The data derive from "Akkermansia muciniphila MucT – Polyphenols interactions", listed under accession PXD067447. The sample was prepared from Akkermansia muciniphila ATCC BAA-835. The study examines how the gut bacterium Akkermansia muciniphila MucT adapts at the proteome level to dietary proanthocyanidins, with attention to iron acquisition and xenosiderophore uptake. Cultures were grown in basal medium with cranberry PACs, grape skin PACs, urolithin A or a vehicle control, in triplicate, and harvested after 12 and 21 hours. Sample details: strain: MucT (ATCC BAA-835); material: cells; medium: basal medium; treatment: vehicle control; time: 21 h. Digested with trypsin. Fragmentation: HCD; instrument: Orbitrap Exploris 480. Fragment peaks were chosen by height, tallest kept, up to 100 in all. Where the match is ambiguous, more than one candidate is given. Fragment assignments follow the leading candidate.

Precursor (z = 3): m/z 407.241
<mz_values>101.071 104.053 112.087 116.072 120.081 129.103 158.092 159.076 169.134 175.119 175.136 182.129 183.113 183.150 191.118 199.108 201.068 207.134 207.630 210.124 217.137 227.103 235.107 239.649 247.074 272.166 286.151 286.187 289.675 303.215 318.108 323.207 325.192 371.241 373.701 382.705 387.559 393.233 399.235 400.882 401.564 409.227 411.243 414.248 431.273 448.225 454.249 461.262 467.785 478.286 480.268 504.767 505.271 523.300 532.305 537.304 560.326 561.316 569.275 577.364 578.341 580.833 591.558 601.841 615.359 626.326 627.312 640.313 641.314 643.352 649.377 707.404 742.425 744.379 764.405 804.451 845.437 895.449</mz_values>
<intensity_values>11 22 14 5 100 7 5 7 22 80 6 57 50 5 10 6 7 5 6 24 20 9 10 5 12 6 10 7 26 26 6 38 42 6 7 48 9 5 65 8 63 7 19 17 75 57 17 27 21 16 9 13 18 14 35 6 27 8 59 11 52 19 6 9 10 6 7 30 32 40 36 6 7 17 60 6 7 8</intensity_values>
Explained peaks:
imm(R-NH3) 112.09
imm(F) 120.08
y1-NH3 158.09
y1 175.12
b3-H2O(2+) 191.12
y3(2+) 239.65
b2 286.15
a3 371.24
b3 399.24
p-NH3(3+) 401.56
y6(2+) 411.24
y3-NH3 461.26
y7(2+) 467.79
y3 478.29
b8(2+) 523.30
y8(2+) 532.31
y4-NH3 560.33
a5 615.36
b5-NH3 626.33
b5 643.35
y5-NH3 707.40
b6 742.43
y6-NH3 804.45
ID: RELPFVFRR
Assignment confidence: high
Next best: none found
Modified residues: none
Chemical formula: C57H90N18O12
Calculated mass: 1218.6986 Da
Matched intensity: 35%
Cleavages seen: 6 of 8
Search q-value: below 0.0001
Protein match: AsmA-like C-terminal domain-containing protein (Amuc_1639, B2UM15)
Position in protein: 178-186
Taxon: Akkermansia muciniphila
Precursor neutral mass: 1218.701 Da
Residues the ladder does not order: P4-F5, F7-R8